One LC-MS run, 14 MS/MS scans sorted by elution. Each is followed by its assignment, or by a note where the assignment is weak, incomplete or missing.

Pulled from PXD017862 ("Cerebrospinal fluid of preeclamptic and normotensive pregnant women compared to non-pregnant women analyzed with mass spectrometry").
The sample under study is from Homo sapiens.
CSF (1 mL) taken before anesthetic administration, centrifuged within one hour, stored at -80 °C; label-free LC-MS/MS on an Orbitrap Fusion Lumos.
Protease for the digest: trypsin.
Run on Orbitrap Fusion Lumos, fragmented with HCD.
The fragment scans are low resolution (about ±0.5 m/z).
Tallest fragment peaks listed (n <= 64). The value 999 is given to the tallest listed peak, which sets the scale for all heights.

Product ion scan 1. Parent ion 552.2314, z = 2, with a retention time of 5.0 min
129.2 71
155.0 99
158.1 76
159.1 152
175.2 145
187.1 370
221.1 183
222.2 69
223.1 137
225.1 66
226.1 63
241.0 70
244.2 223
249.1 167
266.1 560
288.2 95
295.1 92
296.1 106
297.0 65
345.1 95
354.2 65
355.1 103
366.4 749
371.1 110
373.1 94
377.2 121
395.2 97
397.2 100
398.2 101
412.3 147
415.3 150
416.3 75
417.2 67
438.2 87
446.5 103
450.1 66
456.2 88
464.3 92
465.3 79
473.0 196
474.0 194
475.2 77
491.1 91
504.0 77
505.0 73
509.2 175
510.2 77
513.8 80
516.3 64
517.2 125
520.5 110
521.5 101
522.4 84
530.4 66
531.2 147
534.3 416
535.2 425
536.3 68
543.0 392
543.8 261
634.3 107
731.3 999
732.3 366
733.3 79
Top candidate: GEGEPCGGGGAGR, very high, 99%
Peak identities:
175.2: y1
531.2: y7
266.1: y7^2
634.3: y8
731.3: y9
366.4: y9^2
187.1: b2
244.2: b3
373.1: b4
158.1: y1-17
355.1: b4-18
159.1: a2
345.1: a4
543.0: prec-18^2
732.3: y9 isotope

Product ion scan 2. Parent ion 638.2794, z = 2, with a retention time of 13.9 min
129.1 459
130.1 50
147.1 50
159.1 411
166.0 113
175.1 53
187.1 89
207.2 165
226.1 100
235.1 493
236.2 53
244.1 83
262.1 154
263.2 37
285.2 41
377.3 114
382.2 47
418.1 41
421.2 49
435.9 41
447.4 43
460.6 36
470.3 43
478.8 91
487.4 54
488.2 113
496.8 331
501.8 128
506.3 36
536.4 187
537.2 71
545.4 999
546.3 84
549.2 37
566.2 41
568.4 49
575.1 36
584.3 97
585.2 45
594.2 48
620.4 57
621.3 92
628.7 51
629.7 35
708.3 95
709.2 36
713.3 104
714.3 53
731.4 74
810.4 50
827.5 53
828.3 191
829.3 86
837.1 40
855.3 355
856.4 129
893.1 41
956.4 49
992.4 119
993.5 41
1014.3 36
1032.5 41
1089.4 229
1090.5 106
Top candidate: SVPHFSDEDKD, very high, 99%
Peak identities:
262.1: y2
377.3: y3
506.3: y4
621.3: y5
708.3: y6
855.3: y7
992.4: y8
496.8: y8^2
1089.4: y9
545.4: y9^2
187.1: b2
421.2: b4
568.4: b5
1014.3: b9
244.1: y2-18
488.2: y4-18
536.4: y9-18^2
159.1: a2
709.2: y6 isotope
856.4: y7 isotope
993.5: y8 isotope
1090.5: y9 isotope

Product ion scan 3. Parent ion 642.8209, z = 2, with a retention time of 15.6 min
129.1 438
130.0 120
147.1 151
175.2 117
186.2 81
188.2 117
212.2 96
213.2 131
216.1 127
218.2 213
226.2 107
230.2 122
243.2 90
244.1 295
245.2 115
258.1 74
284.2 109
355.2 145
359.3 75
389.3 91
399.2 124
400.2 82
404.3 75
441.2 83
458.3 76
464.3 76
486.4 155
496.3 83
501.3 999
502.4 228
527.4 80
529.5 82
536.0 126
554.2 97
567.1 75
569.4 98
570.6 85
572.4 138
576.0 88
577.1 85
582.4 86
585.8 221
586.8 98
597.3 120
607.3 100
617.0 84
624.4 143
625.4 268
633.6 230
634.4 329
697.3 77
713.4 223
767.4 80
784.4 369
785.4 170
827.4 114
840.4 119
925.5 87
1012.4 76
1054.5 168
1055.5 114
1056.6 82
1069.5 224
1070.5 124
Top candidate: NTGGKNPDPWAK, very high, 99%
Peak identities:
147.1: y1
218.2: y2
404.3: y3
501.3: y4
713.4: y6
827.4: y7
1012.4: y9
1069.5: y10
585.8: y11^2
216.1: b2
458.3: b5
572.4: b6
784.4: b8
129.1: y1-18
441.2: b5-17
554.2: b6-18
767.4: b8-17
188.2: a2
502.4: y4 isotope
785.4: b8 isotope
1070.5: y10 isotope

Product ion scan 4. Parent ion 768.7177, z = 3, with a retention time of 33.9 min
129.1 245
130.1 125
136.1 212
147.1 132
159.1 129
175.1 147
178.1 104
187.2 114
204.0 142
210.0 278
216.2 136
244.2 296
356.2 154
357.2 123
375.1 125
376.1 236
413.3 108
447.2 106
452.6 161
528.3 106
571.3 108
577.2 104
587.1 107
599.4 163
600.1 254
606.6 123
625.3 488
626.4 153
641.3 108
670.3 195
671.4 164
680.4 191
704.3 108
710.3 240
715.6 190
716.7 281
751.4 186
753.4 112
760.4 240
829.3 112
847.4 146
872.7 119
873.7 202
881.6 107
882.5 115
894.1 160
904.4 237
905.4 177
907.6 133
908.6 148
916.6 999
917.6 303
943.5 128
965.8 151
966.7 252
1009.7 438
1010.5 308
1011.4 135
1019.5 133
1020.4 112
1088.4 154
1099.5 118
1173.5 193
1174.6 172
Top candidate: ASQSVSSNLAWYQQ(+0.98)KPGQAPR, low, 50%; or ASQSVSSNLAWYQ(+0.98)QKPGQAPR, low, 45%
The fragments leave the site open.
Peak identities, assuming the first:
175.1: y1
528.3: y5
625.3: y6
753.4: y7
882.5: y8
1173.5: y10
587.1: y10^2
680.4: y11^2
829.3: y14^2
916.6: y16^2
1009.7: y18^2
356.2: b4-18
136.1: immonium Y
626.4: y6 isotope
1174.6: y10 isotope

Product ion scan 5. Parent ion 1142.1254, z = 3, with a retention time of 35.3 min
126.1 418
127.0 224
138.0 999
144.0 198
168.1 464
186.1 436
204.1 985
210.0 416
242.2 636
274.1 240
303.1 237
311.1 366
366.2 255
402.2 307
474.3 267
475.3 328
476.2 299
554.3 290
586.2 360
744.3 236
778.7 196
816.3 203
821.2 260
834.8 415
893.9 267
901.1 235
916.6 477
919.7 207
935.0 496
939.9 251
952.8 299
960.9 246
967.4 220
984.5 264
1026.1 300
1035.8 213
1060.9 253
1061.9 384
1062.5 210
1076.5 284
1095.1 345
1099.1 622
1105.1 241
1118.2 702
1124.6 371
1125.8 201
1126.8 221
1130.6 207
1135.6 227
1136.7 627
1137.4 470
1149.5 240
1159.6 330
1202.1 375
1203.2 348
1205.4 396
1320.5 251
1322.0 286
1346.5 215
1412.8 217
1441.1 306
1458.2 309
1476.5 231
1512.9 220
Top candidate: IQC(+57.02)AAGYEQSEHNVC(+57.02)Q(+0.98)DIDEC(+57.02)TAGTHNC(+57.02)R, low, 45%; or IQC(+57.02)AAGYEQ(+0.98)SEHNVC(+57.02)QDIDEC(+57.02)TAGTHNC(+57.02)R, very low, 25%; or IQC(+57.02)AAGYEQSEHN(+0.98)VC(+57.02)QDIDEC(+57.02)TAGTHNC(+57.02)R, very low, 15%
The fragments leave the site open.
Peak identities, assuming the first:
168.1: y2^2
586.2: y4
744.3: y6
916.6: y8
1076.5: y9
1205.4: y10
1320.5: y11
919.7: y15^2
1026.1: y17^2
1412.8: y23^2
1441.1: y24^2
1476.5: y25^2
1061.9: y27^3
242.2: b2
402.2: b3
1346.5: a12

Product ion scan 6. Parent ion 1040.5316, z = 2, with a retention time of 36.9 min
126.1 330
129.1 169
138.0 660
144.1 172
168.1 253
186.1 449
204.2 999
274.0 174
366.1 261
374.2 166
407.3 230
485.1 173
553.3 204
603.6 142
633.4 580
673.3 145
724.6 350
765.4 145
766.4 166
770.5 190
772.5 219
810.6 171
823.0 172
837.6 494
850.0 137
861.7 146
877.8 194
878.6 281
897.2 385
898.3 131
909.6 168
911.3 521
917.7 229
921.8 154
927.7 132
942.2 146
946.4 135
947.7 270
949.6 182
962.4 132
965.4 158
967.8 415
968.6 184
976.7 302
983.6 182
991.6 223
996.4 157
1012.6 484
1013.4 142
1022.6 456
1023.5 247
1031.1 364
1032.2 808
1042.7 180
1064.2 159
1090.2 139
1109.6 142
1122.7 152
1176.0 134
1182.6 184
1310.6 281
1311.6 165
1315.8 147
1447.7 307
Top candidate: VPEARPN(+0.98)SMVVEHPEFLK, very high, 98%
Peak identities:
407.3: y3
633.4: y5
770.5: y6
1315.8: y11
553.3: b5
765.4: b7
983.6: b9
1310.6: b12
1447.7: b13
724.6: b13^2
837.6: b15^2
911.3: b16^2
967.8: b17^2
129.1: y1-18
965.4: b9-18
1031.1: prec-18^2
1311.6: b12 isotope

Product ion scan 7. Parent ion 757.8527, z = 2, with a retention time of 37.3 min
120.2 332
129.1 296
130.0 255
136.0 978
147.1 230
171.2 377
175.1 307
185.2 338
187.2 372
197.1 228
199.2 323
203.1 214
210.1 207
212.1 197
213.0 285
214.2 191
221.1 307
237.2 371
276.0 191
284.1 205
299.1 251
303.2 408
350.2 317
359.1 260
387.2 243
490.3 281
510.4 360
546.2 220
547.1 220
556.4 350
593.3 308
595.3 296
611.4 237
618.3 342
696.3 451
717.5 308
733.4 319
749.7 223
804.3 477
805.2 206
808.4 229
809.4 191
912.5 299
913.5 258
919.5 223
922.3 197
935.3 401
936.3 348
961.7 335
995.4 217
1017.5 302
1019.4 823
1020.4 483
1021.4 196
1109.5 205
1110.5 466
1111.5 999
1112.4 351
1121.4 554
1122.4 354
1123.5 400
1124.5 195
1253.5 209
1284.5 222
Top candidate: VVEQM(+15.99)CITQYER, high, 90%
Peak identities:
175.1: y1
595.3: y4
696.3: y5
912.5: y7
199.2: b2
171.2: a2
136.0: immonium Y

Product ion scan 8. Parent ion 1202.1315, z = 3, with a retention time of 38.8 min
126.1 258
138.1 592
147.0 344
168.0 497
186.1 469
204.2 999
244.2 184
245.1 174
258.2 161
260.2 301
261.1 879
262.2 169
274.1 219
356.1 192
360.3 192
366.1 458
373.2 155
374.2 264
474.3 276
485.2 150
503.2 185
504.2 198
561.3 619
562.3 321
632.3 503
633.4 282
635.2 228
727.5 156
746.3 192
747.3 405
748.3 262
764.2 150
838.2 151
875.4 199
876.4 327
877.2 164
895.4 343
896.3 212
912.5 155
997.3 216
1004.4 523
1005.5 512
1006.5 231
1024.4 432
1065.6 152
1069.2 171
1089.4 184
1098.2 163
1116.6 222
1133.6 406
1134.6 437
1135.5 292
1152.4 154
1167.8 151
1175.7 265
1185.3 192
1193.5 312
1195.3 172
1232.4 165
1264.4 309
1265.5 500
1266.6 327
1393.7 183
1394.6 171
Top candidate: MQEDEFDQ(+0.98)GNQEQEDNSNAEMEEEN(+0.98)ASNVNK, very low, 35%; or MQEDEFDQGNQEQEDNSNAEMEEEN(+0.98)ASNVNK isolated at M+1, very low, 15%; or MQEDEFDQGN(+0.98)QEQEDNSNAEMEEEN(+0.98)ASNVNK, very low, 10%
Peak identities, assuming the first:
147.0: y1
261.1: y2
360.3: y3
474.3: y4
561.3: y5
632.3: y6
747.3: y7
374.2: y7^2
876.4: y8
503.2: y9^2
1134.6: y10
1265.5: y11
260.2: b2
504.2: b4
895.4: b7
1024.4: b8
1195.3: b10
244.2: y2-17
877.2: y8 isotope
896.3: b7 isotope
1135.5: y10 isotope
1266.6: y11 isotope

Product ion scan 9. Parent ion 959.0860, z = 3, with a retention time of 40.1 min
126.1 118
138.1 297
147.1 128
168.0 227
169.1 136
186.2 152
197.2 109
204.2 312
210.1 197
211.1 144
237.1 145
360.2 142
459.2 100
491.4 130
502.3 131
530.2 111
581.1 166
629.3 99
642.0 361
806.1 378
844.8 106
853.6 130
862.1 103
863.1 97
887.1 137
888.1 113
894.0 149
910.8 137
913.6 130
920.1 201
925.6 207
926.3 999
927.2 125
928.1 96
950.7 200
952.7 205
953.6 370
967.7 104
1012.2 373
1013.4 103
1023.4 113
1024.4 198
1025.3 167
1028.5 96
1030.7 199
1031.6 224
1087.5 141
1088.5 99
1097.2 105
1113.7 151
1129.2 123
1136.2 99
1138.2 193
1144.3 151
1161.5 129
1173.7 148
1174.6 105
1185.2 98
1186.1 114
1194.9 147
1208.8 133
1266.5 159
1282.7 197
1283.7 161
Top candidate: VPFDAATLHTSTAMAAQ(+0.98)HGMDDDGTGQ(+0.98)K, moderate, 80%
Peak identities:
147.1: y1
491.4: y5
1024.4: y10
1161.5: y11
642.0: y19^3
1087.5: y21^2
1138.2: y22^2
1173.7: y23^2
1266.5: y25^2
894.0: y26^3
197.2: b2
459.2: b4
530.2: b5
502.3: a5
926.3: b18^2 or y27^3

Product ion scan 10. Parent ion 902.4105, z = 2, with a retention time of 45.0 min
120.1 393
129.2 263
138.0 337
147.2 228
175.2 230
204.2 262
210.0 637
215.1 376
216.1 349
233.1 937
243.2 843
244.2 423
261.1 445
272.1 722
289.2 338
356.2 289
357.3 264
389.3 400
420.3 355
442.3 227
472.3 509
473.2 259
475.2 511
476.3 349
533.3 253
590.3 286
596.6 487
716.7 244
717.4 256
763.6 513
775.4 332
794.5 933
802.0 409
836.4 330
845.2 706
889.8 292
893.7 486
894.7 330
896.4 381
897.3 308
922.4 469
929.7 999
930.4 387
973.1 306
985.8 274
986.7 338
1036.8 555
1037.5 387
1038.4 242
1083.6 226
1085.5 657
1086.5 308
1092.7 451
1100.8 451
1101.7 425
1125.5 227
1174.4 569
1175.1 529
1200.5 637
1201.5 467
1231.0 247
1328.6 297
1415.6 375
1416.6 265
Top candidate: FIQSQDYQCSALMGGR, very high, 99%
Peak identities:
175.2: y1
289.2: y3
420.3: y4
533.3: y5
794.5: y8
922.4: y9
1085.5: y10
1200.5: y11
1328.6: y12
1415.6: y13
261.1: b2
389.3: b3
243.2: b2-18
233.1: a2
893.7: prec-18^2
1086.5: y10 isotope
1201.5: y11 isotope
1416.6: y13 isotope

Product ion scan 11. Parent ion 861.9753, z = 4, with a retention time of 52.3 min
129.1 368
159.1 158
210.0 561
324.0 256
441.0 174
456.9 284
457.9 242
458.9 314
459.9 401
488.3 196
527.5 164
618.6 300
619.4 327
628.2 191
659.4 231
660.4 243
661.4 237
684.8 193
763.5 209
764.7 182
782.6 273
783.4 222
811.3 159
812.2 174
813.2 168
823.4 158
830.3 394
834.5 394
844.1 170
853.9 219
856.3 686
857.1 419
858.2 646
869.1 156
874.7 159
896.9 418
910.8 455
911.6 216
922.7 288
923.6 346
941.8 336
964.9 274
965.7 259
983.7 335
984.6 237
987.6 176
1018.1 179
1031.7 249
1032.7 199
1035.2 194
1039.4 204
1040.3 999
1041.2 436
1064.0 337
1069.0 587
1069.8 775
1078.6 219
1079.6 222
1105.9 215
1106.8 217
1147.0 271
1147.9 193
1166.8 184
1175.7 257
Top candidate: KKTDELPQLVTLPHPNLHGPEILDVPSTVQ(+0.98)K, very low, 30%
Peak identities:
660.4: y6
987.6: y9
1040.3: y19^2
1147.0: y21^2
527.5: b9^2
782.6: b21^3
129.1: y1-18 or b2^2
874.7: y16^2 or y8

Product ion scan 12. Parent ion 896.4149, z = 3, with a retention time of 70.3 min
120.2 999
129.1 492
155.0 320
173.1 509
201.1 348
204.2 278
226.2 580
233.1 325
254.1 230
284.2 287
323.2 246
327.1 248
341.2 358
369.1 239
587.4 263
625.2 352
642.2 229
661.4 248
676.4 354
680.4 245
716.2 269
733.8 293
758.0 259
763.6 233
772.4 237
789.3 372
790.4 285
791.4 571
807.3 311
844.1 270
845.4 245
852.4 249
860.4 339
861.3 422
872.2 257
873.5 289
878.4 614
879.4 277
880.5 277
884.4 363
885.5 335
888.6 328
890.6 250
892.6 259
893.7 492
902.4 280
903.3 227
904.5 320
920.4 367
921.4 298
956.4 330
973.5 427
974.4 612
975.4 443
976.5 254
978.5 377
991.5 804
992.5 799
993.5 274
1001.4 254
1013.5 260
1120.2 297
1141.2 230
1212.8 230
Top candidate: LSENTDFLAPGVSSFTDSNQQESIT, high, 90%
Peak identities:
233.1: y2
201.1: b2
807.3: b7
920.4: b8
991.5: b9
1120.2: b21^2
642.2: b6-18
789.3: b7-18
902.4: b8-18
973.5: b9-18
173.1: a2
890.6: prec-18^3

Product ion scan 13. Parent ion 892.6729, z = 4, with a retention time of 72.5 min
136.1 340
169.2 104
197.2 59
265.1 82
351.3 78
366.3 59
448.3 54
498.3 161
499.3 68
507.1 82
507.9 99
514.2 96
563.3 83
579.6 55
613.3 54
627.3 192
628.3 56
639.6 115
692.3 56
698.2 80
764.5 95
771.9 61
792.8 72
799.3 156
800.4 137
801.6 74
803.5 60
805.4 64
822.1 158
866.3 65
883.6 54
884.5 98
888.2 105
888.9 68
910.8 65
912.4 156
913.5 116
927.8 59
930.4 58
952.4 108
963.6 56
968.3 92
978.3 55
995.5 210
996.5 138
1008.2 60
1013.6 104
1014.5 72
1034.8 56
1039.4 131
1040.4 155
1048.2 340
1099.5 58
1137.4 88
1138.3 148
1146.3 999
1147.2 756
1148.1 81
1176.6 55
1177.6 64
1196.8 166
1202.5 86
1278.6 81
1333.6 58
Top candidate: HNVYIN(+0.98)GITYTPVSSTNEKDMYSFLEDMGLK, very high, 98%
Peak identities:
448.3: y4
563.3: y5
692.3: y6
805.4: y7
952.4: y8
1039.4: y9
1202.5: y10
1333.6: y11
910.8: y15^2
1048.2: y18^2
1146.3: y20^2
764.5: y20^3
1196.8: y21^2
351.3: b3
514.2: b4
627.3: b5
799.3: b7
912.4: b8
1013.6: b9
507.1: b9^2
1176.6: b10
884.5: a8
995.5: y17-18^2 or b9-18
888.2: prec-18^4
136.1: immonium Y
628.3: b5 isotope
913.5: b8 isotope
1014.5: b9 isotope

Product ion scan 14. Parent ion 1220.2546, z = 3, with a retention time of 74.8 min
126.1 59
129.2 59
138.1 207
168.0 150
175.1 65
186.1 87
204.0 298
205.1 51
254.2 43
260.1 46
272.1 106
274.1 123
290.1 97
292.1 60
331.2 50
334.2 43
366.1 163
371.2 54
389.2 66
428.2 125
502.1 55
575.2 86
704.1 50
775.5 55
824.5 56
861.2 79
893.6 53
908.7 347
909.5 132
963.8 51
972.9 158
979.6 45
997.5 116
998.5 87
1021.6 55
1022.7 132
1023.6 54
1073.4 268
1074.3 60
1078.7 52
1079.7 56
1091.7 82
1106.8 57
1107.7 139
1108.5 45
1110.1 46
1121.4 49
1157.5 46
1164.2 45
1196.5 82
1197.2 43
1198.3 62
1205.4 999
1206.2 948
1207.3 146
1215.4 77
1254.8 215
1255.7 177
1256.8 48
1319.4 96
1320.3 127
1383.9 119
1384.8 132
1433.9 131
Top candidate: EC(+57.02)VGFEAVQ(+0.98)EVPVGLVQ(+0.98)PASATLYDYYNPERR, low, 55%; or EC(+57.02)VGFEAVQEVPVGLVQPASATLYDYYN(+0.98)PERR isolated at M+1, very low, 15%; or EC(+57.02)VGFEAVQ(+0.98)EVPVGLVQPASATLYDYYN(+0.98)PERR, very low, 10%; or EC(+57.02)VGFEAVQ(+0.98)EVPVGLVQPASATLYDYYNPERR isolated at M+1, very low, 5%
Peak identities, assuming the first:
175.1: y1
331.2: y2
997.5: y7
824.5: y13^2
908.7: y15^2
972.9: y16^2
1022.7: y17^2
1107.7: y19^2
1205.4: y21^2
1319.4: y23^2
1433.9: y25^2
290.1: b2
389.2: b3
1021.6: b9
979.6: y7-18
272.1: b2-18
371.2: b3-18
428.2: b4-18
575.2: b5-18
998.5: y7 isotope